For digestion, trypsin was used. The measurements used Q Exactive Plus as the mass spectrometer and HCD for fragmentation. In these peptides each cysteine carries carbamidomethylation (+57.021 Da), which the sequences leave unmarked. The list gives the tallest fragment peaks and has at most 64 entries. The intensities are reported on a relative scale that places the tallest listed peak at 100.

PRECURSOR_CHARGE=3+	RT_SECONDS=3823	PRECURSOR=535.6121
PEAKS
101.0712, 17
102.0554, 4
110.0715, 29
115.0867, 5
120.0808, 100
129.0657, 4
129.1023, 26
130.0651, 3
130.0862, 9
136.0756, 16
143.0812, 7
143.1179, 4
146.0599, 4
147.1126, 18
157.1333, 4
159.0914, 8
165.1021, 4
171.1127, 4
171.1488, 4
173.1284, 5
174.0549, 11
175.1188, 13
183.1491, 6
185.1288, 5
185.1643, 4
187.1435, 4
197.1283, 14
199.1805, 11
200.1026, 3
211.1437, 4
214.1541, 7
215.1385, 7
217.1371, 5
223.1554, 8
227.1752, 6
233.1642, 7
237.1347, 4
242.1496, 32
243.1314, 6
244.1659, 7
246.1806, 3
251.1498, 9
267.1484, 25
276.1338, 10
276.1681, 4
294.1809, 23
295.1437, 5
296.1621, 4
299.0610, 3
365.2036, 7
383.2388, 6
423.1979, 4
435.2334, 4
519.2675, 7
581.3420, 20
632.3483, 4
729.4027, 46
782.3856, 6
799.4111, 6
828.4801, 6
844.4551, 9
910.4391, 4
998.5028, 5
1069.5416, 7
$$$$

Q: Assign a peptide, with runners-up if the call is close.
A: FFQLAAQW(diox)PTHVK
Estimated probability: 90%

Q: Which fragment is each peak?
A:
101.0712 imm Q
110.0715 imm H
120.0808 imm F
129.1023 y1-H2O
130.0862 y1-NH3
147.1126 y1
159.0914 imm W
246.1806 y2
267.1484 a2
295.1437 b2
383.2388 y3
423.1979 b3
435.2334 int PTHV
581.3420 y5
782.3856 y6-NH3
799.4111 y6
910.4391 y7-NH3
998.5028 y8
1069.5416 y9